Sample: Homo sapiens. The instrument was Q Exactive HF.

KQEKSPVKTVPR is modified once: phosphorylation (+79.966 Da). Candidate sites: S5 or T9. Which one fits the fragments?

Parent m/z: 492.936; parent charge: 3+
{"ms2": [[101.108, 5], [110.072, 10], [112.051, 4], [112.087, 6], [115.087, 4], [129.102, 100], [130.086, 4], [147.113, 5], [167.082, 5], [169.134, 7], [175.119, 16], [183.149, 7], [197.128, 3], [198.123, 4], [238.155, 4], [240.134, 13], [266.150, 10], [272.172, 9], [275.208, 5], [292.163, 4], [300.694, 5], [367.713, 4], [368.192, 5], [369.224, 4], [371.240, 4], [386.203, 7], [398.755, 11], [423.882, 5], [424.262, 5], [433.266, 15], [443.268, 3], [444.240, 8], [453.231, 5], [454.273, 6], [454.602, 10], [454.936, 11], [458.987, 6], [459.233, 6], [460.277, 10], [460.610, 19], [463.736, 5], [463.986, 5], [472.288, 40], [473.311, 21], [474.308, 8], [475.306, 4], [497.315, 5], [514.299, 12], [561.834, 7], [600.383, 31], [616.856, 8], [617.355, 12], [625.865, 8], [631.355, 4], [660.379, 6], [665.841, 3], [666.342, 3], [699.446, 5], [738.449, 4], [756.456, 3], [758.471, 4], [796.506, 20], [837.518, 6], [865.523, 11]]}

The peptide is KQEKS(+79.97)PVKTVPR; the site is S5. Take y4 at 472.288, y5 at 600.383 and y7 at 796.506: this evidence fits S5 and not T9.

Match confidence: 0.99
Annotation:
101.11	a1
112.09	immonium R-NH3
169.13	int(PV-CO)
175.12	y1
197.13	int(PV)
240.13	b2-NH3
272.17	y2
292.16	b5-H3PO4++
300.69	y5++
368.19	b3-H2O
371.24	y3
386.20	b3
398.76	y7++
433.27	y8-H3PO4++
454.27	y4-H2O
460.28	prec-H3PO4+++
472.29	y4
497.32	y9-H3PO4++
514.30	b4
561.83	y10-H3PO4++
600.38	y5
625.87	y11-H3PO4++
665.84	y11-H2O++
666.34	y11-NH3++
699.45	y6
796.51	y7
865.52	y8-H3PO4